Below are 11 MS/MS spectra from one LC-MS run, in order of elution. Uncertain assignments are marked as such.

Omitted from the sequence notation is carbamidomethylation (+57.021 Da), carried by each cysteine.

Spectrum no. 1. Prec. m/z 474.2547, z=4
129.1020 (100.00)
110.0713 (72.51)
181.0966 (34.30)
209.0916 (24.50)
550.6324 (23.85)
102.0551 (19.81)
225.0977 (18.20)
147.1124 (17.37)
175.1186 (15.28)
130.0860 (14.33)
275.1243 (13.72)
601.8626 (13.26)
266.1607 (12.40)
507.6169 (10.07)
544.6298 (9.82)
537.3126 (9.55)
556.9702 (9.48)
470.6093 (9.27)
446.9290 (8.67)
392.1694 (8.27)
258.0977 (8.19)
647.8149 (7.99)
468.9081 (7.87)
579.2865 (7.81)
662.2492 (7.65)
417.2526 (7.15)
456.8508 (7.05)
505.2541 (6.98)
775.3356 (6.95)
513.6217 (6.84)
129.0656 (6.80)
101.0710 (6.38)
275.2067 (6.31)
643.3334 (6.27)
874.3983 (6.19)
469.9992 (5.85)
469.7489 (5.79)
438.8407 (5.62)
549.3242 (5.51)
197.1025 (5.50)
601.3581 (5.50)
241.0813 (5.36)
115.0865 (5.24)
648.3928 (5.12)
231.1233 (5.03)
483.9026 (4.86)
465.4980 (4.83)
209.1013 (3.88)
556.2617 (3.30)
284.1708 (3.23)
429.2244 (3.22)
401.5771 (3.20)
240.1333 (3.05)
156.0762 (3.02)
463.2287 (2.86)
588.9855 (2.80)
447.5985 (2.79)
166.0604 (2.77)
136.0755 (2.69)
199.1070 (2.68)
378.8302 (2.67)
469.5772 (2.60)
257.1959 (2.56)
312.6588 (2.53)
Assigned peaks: y1 (147.1124); y8^2 (537.3126); y9^2 (601.3581); y10^3 (446.9290); y11^3 (470.6093); y12^3 (513.6217); y14^3 (588.9855); y1-18 (129.1020); y1-17 (130.0860); b2-18 (209.0916); b10-18^2 (579.2865); a1 (102.0551); a2 (199.1070); prec-18^4 (469.7489); prec-17^4 (469.9992); imm(H) (110.0713); imm(Y) (136.0755)
Interpretation: EPEEAHKEKPYRRPK
Certainty: almost certain, 99%

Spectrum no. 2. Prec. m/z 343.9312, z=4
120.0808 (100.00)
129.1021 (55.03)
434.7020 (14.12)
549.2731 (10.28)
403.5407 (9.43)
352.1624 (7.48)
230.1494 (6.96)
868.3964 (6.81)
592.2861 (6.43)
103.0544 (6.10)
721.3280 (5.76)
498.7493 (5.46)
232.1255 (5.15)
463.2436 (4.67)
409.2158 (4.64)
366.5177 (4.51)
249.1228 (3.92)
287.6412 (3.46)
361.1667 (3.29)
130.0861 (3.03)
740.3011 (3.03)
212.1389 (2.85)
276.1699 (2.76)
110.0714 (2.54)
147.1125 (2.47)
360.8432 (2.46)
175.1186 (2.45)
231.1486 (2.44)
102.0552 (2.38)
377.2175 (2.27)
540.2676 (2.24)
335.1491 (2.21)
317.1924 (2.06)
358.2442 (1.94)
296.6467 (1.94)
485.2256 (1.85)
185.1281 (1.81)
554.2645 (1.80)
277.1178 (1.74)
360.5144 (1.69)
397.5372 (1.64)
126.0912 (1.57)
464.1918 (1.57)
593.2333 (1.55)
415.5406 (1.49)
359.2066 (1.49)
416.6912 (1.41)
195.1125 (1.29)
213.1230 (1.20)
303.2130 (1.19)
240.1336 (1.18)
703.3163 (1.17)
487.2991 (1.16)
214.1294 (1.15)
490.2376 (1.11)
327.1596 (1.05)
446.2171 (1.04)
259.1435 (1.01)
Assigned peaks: y1 (147.1125); y2 (303.2130); y3 (463.2436); y3^2 (232.1255); y4 (592.2861); y4^2 (296.6467); y5 (721.3280); y5^2 (361.1667); y6 (868.3964); y6^2 (434.7020); y7^2 (498.7493); y8^2 (549.2731); y8^3 (366.5177); y9^3 (409.2158); b2 (276.1699); b3 (377.2175); y1-18 (129.1021); y1-17 (130.0861); y3-17 (446.2171); y4-18^2 (287.6412); y5-18 (703.3163); y5-18^2 (352.1624); y7-17^2 (490.2376); y8-18^2 (540.2676); b2-17 (259.1435); b3-18 (359.2066); b4-18 (487.2991); KT-18 internal (212.1389); KT internal (230.1494); FE-28 internal (249.1228); FE internal (277.1178); KTK internal (358.2442); imm(E) (102.0552); imm(F) (120.0808)
Interpretation: FKTKFEECRK
Certainty: almost certain, 99%

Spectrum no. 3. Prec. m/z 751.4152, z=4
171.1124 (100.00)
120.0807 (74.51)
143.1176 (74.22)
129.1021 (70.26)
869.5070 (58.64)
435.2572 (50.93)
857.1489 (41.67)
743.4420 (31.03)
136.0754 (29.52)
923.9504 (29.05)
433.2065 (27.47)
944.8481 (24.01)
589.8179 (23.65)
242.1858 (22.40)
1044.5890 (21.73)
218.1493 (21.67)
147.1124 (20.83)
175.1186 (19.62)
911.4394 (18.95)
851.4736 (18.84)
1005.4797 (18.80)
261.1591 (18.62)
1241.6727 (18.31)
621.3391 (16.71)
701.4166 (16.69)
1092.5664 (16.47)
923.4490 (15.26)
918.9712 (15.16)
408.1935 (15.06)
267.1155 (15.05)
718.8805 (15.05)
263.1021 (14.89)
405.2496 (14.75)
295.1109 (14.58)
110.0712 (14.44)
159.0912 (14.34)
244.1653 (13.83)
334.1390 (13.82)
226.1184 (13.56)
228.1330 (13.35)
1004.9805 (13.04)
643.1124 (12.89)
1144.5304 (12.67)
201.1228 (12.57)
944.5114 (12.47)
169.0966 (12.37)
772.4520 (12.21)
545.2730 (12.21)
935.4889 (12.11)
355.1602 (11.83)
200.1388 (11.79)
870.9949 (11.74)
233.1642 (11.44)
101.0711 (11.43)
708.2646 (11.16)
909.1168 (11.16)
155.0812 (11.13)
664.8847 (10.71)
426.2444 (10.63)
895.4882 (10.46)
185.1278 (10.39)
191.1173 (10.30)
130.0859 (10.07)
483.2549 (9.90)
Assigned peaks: y1 (147.1124); y2 (218.1493); y7 (701.4166); y8 (772.4520); y9 (869.5070); y9^2 (435.2572); y13 (1241.6727); y13^2 (621.3391); y25^3 (857.1489); y26^3 (895.4882); y27^3 (944.5114); b2 (171.1124); b4 (433.2065); y1-18 (129.1021); y1-17 (130.0859); y2-18 (200.1388); y2-17 (201.1228); a2 (143.1176); PA internal (169.0966); LK internal (242.1858); FD internal (263.1021); AFD internal (334.1390); PEQ internal (355.1602); PEQK internal (483.2549); imm(Q) (101.0711); imm(H) (110.0712); imm(F) (120.0807); y27^3+i (944.8481)
Interpretation: VAFDPEQKPLHGVLKTPTSSPASSPLVAK via the M+1 peak
Certainty: highly likely, 90%

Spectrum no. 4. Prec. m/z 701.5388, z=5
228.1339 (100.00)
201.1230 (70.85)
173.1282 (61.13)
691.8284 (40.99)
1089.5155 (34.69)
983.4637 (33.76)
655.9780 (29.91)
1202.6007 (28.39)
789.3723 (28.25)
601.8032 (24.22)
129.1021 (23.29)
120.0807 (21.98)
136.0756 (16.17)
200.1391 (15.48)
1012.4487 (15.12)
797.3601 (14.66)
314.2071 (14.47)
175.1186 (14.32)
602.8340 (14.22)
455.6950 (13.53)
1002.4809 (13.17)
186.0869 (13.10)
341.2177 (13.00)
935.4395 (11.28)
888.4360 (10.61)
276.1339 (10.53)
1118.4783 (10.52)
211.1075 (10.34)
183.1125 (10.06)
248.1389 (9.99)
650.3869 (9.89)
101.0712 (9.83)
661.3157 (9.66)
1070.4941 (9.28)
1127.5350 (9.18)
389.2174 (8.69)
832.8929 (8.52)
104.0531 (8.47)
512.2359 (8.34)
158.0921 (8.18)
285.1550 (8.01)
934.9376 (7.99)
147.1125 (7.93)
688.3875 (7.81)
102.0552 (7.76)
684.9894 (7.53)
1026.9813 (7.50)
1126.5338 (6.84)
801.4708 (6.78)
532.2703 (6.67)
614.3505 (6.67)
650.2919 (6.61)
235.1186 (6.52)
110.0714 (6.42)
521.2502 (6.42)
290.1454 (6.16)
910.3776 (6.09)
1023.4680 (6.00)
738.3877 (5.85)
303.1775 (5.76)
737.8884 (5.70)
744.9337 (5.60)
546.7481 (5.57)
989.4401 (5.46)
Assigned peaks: y1 (175.1186); y2 (303.1775); y13^2 (832.8929); y15^2 (934.9376); y16^2 (983.4637); y16^3 (655.9780); y17^2 (1026.9813); y17^3 (684.9894); y18^2 (1070.4941); b2 (228.1339); b3 (341.2177); y1-17 (158.0921); b2-17 (211.1075); a2 (200.1391); imm(Q) (101.0712); imm(E) (102.0552); imm(M) (104.0531); imm(H) (110.0714); imm(F) (120.0807); y15^2+i (935.4395)
Interpretation: INIPGNMAHSSQLSSPGFCNTFRPVDDKEQR via the M+1 peak
Certainty: highly likely, 90%

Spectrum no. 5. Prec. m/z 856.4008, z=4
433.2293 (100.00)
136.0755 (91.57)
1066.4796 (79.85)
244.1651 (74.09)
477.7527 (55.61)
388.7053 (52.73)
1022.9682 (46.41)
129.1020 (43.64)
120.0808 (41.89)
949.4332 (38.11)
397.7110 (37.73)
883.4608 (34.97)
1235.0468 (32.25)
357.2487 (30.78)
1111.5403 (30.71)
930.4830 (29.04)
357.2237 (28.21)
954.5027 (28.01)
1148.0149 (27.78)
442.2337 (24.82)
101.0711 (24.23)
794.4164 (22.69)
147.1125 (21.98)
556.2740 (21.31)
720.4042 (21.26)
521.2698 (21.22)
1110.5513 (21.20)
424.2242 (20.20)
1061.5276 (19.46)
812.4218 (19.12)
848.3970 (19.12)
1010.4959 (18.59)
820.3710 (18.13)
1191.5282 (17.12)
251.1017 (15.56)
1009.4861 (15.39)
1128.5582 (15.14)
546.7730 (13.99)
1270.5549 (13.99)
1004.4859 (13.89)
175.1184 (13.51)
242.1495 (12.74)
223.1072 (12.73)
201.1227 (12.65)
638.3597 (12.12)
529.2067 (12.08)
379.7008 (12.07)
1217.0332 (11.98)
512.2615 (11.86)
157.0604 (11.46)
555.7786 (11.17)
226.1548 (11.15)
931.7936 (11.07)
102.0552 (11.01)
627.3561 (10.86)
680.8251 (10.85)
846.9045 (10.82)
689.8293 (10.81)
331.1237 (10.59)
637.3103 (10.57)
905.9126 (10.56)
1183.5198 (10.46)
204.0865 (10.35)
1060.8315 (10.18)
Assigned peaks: y1 (147.1125); y2 (244.1651); y3 (357.2487); y15^2 (848.3970); y16^2 (905.9126); y17^2 (949.4332); y18^2 (1022.9682); y19^2 (1066.4796); y20^2 (1148.0149); y21^2 (1191.5282); y22^2 (1235.0468); y23^2 (1270.5549); b3 (357.2237); b6 (638.3597); b8 (812.4218); b9 (883.4608); b9^2 (442.2337); b10 (954.5027); b10^2 (477.7527); b11^2 (521.2698); b12 (1128.5582); b14^2 (689.8293); y1-18 (129.1020); y2-18 (226.1548); b8-18 (794.4164); b8-18^2 (397.7110); b9-18^2 (433.2293); b11-18^2 (512.2615); b12-18 (1110.5513); b12-17 (1111.5403); b12-18^2 (555.7786); b12-17^2 (556.2740); b13-18^2 (637.3103); b14-18^2 (680.8251); LS internal (201.1227); SY-28 internal (223.1072); SY internal (251.1017); imm(F) (120.0808); imm(Y) (136.0755)
Interpretation: RLSPPSSSAASSYSFSDLNSTRGDADMYDLPK
Certainty: highly likely, 90%

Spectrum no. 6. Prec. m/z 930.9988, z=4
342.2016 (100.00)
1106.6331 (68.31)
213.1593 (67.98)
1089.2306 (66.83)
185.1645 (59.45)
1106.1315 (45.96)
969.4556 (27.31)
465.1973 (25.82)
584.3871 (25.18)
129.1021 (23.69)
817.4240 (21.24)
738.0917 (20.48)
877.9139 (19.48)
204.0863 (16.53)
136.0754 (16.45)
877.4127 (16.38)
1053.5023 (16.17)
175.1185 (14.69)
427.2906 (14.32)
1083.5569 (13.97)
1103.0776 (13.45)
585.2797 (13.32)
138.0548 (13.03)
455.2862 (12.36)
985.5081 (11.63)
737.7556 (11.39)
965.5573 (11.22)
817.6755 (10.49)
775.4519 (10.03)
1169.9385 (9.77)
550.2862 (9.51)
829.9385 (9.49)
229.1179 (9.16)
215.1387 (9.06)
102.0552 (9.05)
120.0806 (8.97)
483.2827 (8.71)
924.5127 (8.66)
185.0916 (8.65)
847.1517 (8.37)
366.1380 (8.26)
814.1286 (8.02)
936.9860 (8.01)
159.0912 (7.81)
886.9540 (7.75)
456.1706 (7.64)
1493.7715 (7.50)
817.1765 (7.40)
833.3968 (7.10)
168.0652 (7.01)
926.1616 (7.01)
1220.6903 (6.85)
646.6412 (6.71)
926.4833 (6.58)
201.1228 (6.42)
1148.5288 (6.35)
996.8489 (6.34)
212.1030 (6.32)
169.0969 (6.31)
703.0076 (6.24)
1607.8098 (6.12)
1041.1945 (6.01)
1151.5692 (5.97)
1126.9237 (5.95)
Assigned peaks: y8 (965.5573); y8^2 (483.2827); y13 (1493.7715); y14 (1607.8098); y16^2 (936.9860); y28^3 (1089.2306); y29^3 (1126.9237); y30^3 (1169.9385); b2 (213.1593); b3 (342.2016); b4 (455.2862); y1-18 (129.1021); a2 (185.1645); a4 (427.2906); prec-17^4 (926.4833); imm(E) (102.0552); imm(F) (120.0806); imm(Y) (136.0754)
Interpretation: IVEIPFNSTNKYQLSIHKNPNTSEPQHLLVMK via the M+1 peak
Certainty: about even, 55%
Other candidates: other - about even, 45%

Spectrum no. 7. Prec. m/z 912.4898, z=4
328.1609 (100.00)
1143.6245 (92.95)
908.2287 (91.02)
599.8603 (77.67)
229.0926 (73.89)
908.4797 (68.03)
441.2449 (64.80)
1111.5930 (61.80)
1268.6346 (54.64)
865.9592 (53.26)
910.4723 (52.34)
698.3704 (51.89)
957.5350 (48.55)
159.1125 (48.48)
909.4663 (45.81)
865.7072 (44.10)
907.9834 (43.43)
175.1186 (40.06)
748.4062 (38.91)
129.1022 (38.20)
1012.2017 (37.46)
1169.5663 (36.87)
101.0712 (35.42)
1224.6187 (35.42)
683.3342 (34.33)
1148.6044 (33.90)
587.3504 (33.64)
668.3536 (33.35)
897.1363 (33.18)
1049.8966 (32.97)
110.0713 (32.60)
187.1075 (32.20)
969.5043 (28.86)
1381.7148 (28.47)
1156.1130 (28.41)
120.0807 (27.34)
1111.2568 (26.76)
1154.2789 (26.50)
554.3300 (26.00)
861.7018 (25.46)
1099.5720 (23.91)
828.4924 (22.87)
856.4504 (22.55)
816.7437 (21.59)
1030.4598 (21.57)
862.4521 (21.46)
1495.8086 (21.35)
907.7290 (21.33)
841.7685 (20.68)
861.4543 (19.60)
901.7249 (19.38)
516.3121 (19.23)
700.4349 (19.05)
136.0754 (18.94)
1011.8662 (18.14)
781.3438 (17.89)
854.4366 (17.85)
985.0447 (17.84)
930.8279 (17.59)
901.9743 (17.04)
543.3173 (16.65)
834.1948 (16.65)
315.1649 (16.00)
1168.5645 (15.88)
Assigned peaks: y1 (175.1186); y4 (516.3121); y5 (587.3504); y6 (700.4349); y7 (828.4924); y8 (957.5350); y9^2 (543.3173); y10^2 (599.8603); y19^2 (1099.5720); y20^2 (1156.1130); y24^3 (930.8279); y26^3 (1011.8662); y29^3 (1111.2568); y30^4 (865.7072); b2 (187.1075); b3 (315.1649); b8 (856.4504); b12^2 (668.3536); b22^3 (816.7437); b23^3 (854.4366); b24^3 (897.1363); a2 (159.1125); prec-18^4 (907.7290); prec-17^4 (907.9834); imm(Q) (101.0712); imm(H) (110.0713); y30^4+i (865.9592); prec-17^4+i (908.2287); prec-17^4+2i (908.4797); y26^3+i (1012.2017); y29^3+i (1111.5930)
Interpretation: SVQGQLKDTQLHLDDALRGQEDLKEQLAIVER via the M+1 peak
Certainty: highly likely, 90%

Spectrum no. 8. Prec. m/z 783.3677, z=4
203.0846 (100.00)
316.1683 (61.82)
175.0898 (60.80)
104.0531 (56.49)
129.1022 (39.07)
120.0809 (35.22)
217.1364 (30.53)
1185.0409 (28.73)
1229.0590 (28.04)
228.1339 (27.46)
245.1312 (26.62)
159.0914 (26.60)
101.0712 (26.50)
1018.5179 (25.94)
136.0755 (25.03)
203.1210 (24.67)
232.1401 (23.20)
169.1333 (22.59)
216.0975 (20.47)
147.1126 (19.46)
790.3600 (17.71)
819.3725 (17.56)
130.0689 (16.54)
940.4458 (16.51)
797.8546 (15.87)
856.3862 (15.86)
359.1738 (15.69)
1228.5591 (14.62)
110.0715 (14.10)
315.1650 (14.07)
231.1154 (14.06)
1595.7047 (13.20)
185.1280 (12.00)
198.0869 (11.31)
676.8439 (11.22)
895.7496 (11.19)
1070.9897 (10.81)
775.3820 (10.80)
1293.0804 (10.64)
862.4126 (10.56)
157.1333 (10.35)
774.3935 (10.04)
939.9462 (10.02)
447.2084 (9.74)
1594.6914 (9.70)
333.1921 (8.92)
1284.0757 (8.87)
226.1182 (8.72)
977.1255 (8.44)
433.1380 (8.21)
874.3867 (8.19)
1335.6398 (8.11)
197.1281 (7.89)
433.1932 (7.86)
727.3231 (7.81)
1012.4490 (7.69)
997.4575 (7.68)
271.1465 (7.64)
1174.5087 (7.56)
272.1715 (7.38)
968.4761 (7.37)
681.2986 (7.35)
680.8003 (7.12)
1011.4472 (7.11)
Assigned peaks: y1 (147.1126); y2 (333.1921); y5 (727.3231); y6 (874.3867); y7 (1011.4472); y8 (1174.5087); y9^2 (680.8003); y11 (1594.6914); y11^2 (797.8546); y14^2 (939.9462); y15^2 (997.4575); y16^2 (1070.9897); y18^2 (1185.0409); y18^3 (790.3600); y19^2 (1228.5591); y19^3 (819.3725); b2 (203.0846); b3 (316.1683); b4 (447.2084); y1-18 (129.1022); y6-18 (856.3862); y20-17^2 (1284.0757); a2 (175.0898); AI-28 internal (157.1333); VP-28 internal (169.1333); AI internal (185.1280); VP internal (197.1281); QS-18 internal (198.0869); MV-28 internal (203.1210); QS internal (216.0975); IM-28 internal (217.1364); VQ internal (228.1339); MV internal (231.1154); IM internal (245.1312); VQS internal (315.1650); MVQ internal (359.1738); imm(Q) (101.0712); imm(M) (104.0531); imm(H) (110.0715); imm(F) (120.0809); imm(Y) (136.0755); imm(W) (159.0914); y9^2+i (681.2986); y14^2+i (940.4458); y7+i (1012.4490); y19^2+i (1229.0590); y11+i (1595.7047)
Interpretation: MAIMVQSPMFDGKVPHWYHFSCFWK via the M+1 peak
Certainty: highly likely, 90%

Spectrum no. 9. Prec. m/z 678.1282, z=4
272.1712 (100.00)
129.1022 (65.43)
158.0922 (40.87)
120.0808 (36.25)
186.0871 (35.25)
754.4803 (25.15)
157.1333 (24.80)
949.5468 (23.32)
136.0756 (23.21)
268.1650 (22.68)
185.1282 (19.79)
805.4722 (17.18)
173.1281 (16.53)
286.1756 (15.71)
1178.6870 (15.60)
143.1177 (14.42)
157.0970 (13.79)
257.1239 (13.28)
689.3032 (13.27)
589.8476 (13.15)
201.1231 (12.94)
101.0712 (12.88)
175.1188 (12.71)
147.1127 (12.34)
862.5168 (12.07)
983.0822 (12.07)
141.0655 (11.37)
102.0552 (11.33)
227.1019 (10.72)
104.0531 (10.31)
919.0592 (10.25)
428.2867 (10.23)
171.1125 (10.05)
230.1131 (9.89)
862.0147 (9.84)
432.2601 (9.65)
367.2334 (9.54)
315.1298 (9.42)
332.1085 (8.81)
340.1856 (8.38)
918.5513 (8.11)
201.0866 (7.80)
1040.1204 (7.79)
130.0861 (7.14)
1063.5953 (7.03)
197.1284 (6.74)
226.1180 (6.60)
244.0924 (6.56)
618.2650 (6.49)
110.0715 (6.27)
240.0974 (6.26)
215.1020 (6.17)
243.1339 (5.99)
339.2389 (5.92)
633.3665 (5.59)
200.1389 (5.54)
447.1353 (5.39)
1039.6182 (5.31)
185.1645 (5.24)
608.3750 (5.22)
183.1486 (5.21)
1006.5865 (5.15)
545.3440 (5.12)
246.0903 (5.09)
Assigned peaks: y1 (147.1127); y4 (428.2867); y7 (754.4803); y11 (1178.6870); y11^2 (589.8476); y15^2 (805.4722); y16^2 (862.0147); y17^2 (918.5513); y18^2 (983.0822); y19^2 (1039.6182); b2 (186.0871); b3 (257.1239); y1-18 (129.1022); y1-17 (130.0861); b3-17 (240.0974); a2 (158.0922); AEN internal (315.1298); GFKV internal (432.2601); PTKPAL internal (608.3750); imm(Q) (101.0712); imm(E) (102.0552); imm(M) (104.0531); imm(F) (120.0808); y16^2+i (862.5168); y17^2+i (919.0592); y19^2+i (1040.1204)
Interpretation: NAAENMLEILGFKVPQAQPTKPALK via the M+1 peak
Certainty: highly likely, 90%

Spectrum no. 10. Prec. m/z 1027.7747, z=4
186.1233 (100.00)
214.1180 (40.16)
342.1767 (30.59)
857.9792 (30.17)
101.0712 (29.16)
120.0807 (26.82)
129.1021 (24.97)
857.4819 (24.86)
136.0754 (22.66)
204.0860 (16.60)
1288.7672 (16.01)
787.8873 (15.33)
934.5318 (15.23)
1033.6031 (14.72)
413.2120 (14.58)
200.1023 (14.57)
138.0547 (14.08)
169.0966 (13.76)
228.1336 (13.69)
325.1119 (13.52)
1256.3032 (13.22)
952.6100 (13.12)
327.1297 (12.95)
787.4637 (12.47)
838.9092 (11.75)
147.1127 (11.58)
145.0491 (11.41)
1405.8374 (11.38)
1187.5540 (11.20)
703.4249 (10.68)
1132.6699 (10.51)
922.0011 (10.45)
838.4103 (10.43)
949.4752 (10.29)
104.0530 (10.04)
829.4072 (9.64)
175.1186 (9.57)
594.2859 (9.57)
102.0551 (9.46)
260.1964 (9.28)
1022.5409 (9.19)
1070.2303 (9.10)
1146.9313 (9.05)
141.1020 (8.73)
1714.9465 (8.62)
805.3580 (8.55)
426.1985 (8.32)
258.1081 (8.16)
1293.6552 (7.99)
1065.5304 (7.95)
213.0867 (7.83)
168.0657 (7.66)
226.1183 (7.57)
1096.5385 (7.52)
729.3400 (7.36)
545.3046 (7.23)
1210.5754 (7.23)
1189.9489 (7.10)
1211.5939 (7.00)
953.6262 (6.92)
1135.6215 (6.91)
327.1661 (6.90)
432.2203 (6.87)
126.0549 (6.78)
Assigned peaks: y1 (147.1127); y2 (260.1964); y7 (787.4637); y8 (934.5318); y9 (1033.6031); y10 (1132.6699); y12 (1288.7672); y16^2 (857.4819); y17^2 (922.0011); y21^2 (1135.6215); b2 (214.1180); b3 (342.1767); b4 (413.2120); y1-18 (129.1021); a2 (186.1233); PDN internal (327.1297); PDNV internal (426.1985); imm(Q) (101.0712); imm(E) (102.0551); imm(M) (104.0530); imm(F) (120.0807); y16^2+i (857.9792)
Interpretation: NVQAEEMVEFSSGLKGMSLNLEPDNVGVVVFGNDKLIK via the M+1 peak
Certainty: highly likely, 90%

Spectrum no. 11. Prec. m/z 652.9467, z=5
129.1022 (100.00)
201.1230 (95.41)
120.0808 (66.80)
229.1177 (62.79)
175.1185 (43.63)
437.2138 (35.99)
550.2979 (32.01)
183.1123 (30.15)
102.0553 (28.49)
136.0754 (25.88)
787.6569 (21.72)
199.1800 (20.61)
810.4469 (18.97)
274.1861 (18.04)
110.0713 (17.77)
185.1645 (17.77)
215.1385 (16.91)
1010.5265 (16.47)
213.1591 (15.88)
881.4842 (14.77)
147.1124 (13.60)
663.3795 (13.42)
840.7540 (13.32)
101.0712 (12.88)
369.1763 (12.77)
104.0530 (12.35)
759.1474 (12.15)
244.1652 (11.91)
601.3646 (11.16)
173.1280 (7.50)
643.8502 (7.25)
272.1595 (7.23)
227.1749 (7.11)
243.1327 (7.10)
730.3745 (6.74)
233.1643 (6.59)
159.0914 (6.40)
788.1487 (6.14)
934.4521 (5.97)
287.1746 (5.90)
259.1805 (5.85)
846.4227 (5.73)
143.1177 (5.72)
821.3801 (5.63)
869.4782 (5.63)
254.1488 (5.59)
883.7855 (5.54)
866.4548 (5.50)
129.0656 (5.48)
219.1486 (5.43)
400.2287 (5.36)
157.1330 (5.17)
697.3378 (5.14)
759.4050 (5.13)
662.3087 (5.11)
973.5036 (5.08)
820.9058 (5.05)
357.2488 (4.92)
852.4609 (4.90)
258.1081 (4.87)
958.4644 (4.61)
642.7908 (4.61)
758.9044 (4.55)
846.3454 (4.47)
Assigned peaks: y1 (175.1185); y3 (437.2138); y4 (550.2979); y5 (663.3795); y6 (810.4469); y7 (881.4842); y8 (1010.5265); y24^3 (973.5036); b2 (229.1177); y13-17^2 (820.9058); a2 (201.1230); LL-28 internal (199.1800); IE-28 internal (215.1385); LL internal (227.1749); IE internal (243.1327); LSA-18 internal (254.1488); EQ internal (258.1081); LSA internal (272.1595); imm(Q) (101.0712); imm(E) (102.0553); imm(F) (120.0808)
Interpretation: IDLSAIKIEFSKEQQDEFKEAFLLFDR via the M+1 peak
Certainty: more likely than not, 80%
Other candidates: other - less likely, 20%

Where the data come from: The sample is from Homo sapiens. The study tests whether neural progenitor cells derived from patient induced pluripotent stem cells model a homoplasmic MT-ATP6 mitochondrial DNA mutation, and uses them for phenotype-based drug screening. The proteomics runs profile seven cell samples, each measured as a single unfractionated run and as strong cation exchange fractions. The proteins underwent trypsin digestion. Fragmentation was done with HCD.